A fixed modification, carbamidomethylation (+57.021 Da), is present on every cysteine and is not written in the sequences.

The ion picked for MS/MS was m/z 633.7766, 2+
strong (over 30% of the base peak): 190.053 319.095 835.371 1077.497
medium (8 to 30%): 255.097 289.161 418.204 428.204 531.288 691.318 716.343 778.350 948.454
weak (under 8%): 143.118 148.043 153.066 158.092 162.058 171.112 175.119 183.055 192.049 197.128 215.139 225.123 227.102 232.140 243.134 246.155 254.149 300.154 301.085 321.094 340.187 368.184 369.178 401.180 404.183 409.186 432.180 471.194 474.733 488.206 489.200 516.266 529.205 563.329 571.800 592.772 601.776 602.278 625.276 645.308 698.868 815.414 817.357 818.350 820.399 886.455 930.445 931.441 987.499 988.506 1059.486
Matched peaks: y1 at 175.119, y2 at 232.140, y3 at 289.161, y4 at 418.204, y5 at 531.288, y6 at 691.318, y7 at 778.350, y8 at 835.371, y9 at 948.454, y9++ at 474.733, y10 at 1077.497, b1 at 190.053, b2 at 319.095, b3 at 432.180, b4 at 489.200, y1-NH3 at 158.092, y4-NH3 at 401.180, y8-H2O at 817.357, y8-NH3 at 818.350, y8-H2O++ at 409.186, y9-H2O at 930.445, y10-H2O at 1059.486, b2-CH4SO at 255.097, b2-H2O at 301.085, b4-H2O at 471.194, a1 at 162.058, a3 at 404.183, p-CH4SO++ at 601.776, internal LG-CO at 143.118, internal LG at 171.112, internal EL-CO at 215.139, internal EL-H2O at 225.123, internal EL at 243.134, internal ELG at 300.154, p-CH4SO++ M+1 at 602.278
Proposed peptide: [Acetyl]-M[Oxidation]ELGSCLEGGR (almost certain, 99%)
PTMs: acetylation on the N-terminus and oxidation on M1 | Formula: C49H83N15O20S2 | Protein: Tyrosyl-DNA phosphodiesterase 2 (TDP2, O95551) | Species: Homo sapiens

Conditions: The sample derives from Homo sapiens. Sample details: run type: fraction series; strain: Jurkat; material: cell lysate; extract: ubiquitinated peptides (COFRADIC enrichment); method: Q Exactive. Digestion of the proteins employed trypsin. Fragmentation used: HCD.